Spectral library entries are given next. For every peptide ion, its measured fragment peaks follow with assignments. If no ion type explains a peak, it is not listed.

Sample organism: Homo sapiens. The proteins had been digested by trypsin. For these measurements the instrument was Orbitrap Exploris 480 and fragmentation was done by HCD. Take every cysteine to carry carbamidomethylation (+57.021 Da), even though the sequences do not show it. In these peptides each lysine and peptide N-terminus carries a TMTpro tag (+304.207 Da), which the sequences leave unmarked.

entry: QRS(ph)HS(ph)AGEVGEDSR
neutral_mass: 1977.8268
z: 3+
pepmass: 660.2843
mass: [158.093, 175.119, 262.151, 295.191, 305.215, 329.702, 398.232, 563.243, 627.624, 627.957, 662.309, 810.364, 848.372, 919.414, 988.433, 1125.490]
abundance: [6, 12, 100, 7, 5, 10, 14, 6, 8, 10, 12, 5, 10, 15, 16, 10]
label: ["y1-NH3", "y1", "y2", "b2++", "tag ion", "b3-H3PO4++", "b4-H3PO4++", "y5", "p-H3PO4+++", "p-H3PO4+++ iso1", "y6", "b12-H3PO4++", "y8", "y9", "y10-H3PO4", "y11-H3PO4"]
Certainty: very strong